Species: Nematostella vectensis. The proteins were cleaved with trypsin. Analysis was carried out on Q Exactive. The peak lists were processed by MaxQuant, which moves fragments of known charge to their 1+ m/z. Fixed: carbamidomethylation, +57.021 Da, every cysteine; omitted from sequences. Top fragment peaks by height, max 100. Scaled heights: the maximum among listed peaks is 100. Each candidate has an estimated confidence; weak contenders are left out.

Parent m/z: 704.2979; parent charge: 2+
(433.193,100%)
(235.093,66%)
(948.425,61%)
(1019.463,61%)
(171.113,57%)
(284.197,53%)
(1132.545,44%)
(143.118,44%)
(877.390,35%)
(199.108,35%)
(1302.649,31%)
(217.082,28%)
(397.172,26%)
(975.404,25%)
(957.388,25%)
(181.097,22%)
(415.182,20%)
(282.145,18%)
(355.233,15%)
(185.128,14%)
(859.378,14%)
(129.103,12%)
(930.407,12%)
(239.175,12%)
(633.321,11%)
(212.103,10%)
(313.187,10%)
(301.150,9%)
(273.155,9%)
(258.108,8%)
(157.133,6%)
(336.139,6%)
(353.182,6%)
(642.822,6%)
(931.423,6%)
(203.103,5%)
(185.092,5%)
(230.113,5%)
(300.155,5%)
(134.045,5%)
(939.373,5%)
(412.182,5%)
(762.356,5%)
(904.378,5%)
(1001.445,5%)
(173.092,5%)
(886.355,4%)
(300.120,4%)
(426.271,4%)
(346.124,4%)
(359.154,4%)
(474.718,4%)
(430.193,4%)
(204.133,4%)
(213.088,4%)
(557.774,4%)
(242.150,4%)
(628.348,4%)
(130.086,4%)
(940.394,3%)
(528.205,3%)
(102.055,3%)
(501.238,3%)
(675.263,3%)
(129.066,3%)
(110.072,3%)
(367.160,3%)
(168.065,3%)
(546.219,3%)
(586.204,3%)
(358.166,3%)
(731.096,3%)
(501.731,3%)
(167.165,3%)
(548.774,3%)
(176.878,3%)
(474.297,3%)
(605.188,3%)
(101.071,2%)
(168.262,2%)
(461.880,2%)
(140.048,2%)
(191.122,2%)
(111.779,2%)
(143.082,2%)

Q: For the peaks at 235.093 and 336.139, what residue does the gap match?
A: Taking the difference yields 101.046, in agreement with threonine (T), residue mass 101.048.

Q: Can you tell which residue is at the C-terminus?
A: That is aspartate (D).

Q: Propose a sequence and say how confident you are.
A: {"ATGAEGSESGGAPTTD": "near certain"}

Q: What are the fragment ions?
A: imm E (102.055) | y1 (134.045) | b2 (173.092) | b3-H2O (212.103) | y2-H2O (217.082) | b3 (230.113) | y2 (235.093) | int. GAE (258.108) | a4 (273.155) | int. PTT-H2O (282.145) | int. PTT (300.155) | b4 (301.150) | y3 (336.139) | int. TGAE (359.154) | b5-H2O (412.182) | y4-H2O (415.182) | b5 (430.193) | y4 (433.193) | b11-H2O (886.355) | b12-H2O (957.388) | b12 (975.404)

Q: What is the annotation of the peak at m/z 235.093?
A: Ion: y2. m/z: 235.093. Corresponds to the last 2 residues (TD), charge 1+.

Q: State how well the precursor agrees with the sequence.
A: A theoretical m/z of 704.2971 puts the error at +1.1 ppm.